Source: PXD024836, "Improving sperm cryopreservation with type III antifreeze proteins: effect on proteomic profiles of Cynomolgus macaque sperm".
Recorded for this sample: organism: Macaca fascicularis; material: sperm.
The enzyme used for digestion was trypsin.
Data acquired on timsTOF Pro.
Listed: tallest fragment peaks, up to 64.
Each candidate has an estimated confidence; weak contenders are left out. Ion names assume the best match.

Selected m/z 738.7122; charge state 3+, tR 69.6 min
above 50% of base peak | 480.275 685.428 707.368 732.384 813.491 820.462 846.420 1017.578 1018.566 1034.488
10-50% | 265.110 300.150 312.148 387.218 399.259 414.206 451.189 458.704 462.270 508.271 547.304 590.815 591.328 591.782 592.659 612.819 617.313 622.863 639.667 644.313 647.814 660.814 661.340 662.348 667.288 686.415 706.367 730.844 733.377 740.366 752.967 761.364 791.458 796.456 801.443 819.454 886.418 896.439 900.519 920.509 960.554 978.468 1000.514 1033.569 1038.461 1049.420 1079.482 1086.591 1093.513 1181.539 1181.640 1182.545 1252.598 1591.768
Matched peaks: 480.28 -> int PLTPA | 508.27 -> int PAPEI | 547.30 -> y5 | 644.31 -> y6-NH3 | 647.81 -> y12²⁺ | 661.34 -> y6 | 732.38 -> y7 | 791.46 -> b8 | 846.42 -> y8 | 886.42 -> y17-H2O²⁺ | 920.51 -> b9 | 1000.51 -> y19²⁺ | 1033.57 -> b10 | 1034.49 -> y10 | 1181.54 -> y11 | 1591.77 -> y15
Peptide candidates: {"TLPLTPAPEIFGMNANADITK": 0.99}
Mods: none
Elemental formula: C99H160N24O31S
Error: -11.5 ppm
Intensity explained: 30%
Bond coverage: 10 of 20
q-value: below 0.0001
Measured neutral mass: 2213.115 Da
Order taken from the database: T1-L2, P3-P6, A7-P8, G12-M13, A17-K21